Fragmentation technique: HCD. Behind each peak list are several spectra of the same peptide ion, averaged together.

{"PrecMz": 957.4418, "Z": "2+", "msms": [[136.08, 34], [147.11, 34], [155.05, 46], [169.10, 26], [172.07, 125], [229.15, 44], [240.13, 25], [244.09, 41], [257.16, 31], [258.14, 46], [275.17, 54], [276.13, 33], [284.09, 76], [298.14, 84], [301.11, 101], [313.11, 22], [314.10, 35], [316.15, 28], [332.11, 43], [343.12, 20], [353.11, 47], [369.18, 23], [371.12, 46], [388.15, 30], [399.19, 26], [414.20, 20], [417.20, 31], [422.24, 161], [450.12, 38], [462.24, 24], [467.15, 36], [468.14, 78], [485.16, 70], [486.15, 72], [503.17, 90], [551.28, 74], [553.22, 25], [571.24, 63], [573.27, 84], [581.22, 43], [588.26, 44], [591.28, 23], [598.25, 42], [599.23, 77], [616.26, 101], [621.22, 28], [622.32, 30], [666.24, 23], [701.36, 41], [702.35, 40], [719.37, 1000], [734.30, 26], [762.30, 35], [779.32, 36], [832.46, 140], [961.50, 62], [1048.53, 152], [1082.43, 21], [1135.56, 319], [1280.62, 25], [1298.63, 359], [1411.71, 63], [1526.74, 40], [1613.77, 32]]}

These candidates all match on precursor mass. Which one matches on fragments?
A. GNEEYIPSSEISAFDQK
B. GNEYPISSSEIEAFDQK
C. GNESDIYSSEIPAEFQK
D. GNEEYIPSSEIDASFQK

Candidate C: GNESDIYSSEIPAEFQK.

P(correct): 99%
Ions assigned:
147.11	y1
275.17	y2
422.24	y3
551.28	y4
622.32	y5
719.37	y6
832.46	y7
961.50	y8
1048.53	y9
1135.56	y10
1298.63	y11
1411.71	y12
1526.74	y13
1613.77	y14
172.07	b2
301.11	b3
388.15	b4
503.17	b5
616.26	b6
779.32	b7
1082.43	b10
257.16	y2-H2O
258.14	y2-NH3
701.36	y6-H2O
702.35	y6-NH3
1280.62	y11-H2O
155.05	b2-NH3
284.09	b3-NH3
371.12	b4-NH3
485.16	b5-H2O
486.15	b5-NH3
598.25	b6-H2O
599.23	b6-NH3
762.30	b7-NH3
588.26	a6
169.10	internal-PA
244.09	internal-NE
276.13	internal-FQ
298.14	internal-PAE
314.10	internal-ESD-H2O
316.15	internal-SDI
332.11	internal-ESD
417.20	internal-SSEI
573.27	internal-PAEFQ
136.08	immonium Y